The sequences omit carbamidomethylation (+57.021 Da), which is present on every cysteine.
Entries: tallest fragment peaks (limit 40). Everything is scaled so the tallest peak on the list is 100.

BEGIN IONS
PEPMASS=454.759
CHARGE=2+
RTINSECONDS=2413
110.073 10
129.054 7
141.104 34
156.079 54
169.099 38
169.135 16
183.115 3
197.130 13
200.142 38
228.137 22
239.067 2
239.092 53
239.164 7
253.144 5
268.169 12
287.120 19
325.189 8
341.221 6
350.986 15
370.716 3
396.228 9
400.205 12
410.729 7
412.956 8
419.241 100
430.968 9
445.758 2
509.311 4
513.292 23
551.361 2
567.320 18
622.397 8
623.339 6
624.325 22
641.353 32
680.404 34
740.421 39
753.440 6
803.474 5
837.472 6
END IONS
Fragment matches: [(156.079, "y1 +H"), (287.120, "y2 +M"), (400.205, "y3 +L"), (513.292, "y4 +L"), (641.353, "y5 +Q"), (740.421, "y6 +V"), (370.716, "y6(2+)"), (837.472, "y7 +P"), (419.241, "y7(2+)"), (169.099, "b2 +AP"), (268.169, "b3 +V"), (396.228, "b4 +Q"), (509.311, "b5 +L"), (622.397, "b6 +L"), (753.440, "b7 +M"), (624.325, "y5-NH3"), (410.729, "y7-NH3(2+)"), (141.104, "a2"), (445.758, "p-H2O(2+)"), (169.135, "internal PV-CO"), (197.130, "internal PV"), (200.142, "internal VQ-CO"), (228.137, "internal VQ"), (325.189, "internal PVQ"), (341.221, "internal VQL"), (551.361, "internal PVQLL"), (110.073, "H immonium")]
Best hit: APVQLLMH - 99%
Calculated monoisotopic mass: 907.4950 Da
Cleavages seen: 7 of 7
Source protein: Protein Largen (PRR16, Q569H4)
Residues: 182-189
Observed mass: 907.503 Da

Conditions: Source organism: Homo sapiens. Fragment ions were generated by HCD.